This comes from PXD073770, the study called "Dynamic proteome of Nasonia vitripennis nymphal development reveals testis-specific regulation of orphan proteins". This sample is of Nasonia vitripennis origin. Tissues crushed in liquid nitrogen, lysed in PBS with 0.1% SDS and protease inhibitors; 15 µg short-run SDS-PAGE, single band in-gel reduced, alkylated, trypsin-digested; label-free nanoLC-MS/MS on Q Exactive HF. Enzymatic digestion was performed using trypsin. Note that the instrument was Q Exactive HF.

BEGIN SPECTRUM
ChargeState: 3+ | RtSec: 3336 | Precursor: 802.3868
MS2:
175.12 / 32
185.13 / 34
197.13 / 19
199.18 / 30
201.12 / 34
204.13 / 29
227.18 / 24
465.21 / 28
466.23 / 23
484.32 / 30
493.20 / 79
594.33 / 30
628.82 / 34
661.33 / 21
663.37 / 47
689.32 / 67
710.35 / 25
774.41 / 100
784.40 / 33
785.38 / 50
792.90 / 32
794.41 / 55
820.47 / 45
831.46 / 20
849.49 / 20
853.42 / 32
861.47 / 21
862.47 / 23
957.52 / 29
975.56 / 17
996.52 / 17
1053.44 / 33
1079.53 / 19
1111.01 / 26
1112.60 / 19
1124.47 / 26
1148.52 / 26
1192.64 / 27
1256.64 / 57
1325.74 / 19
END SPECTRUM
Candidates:
#1 LAGGSDAQTGQYPYM[+15.9949]AAIKFDGK 90%
Mods: oxidation on M15; Calculated mass: 2404.1369 Da; Precursor mass error: +0.7 ppm; Protein: Peptidase S1 domain-containing protein (100114610, A0A7M7IQW6); Position in protein: 27-49; Taxon: Nasonia vitripennis
Fragment assignments:
| m/z | ion |
|---|---|
| 204.13 | y2 |
| 466.23 | y4 |
| 594.33 | y5 |
| 996.52 | y9 |
| 1256.64 | y11 |
| 628.82 | y11++ |
| 710.35 | y12++ |
| 853.42 | y15++ |
| 1111.01 | y21++ |
| 185.13 | b2 |
| 1192.64 | y11-CH4SO |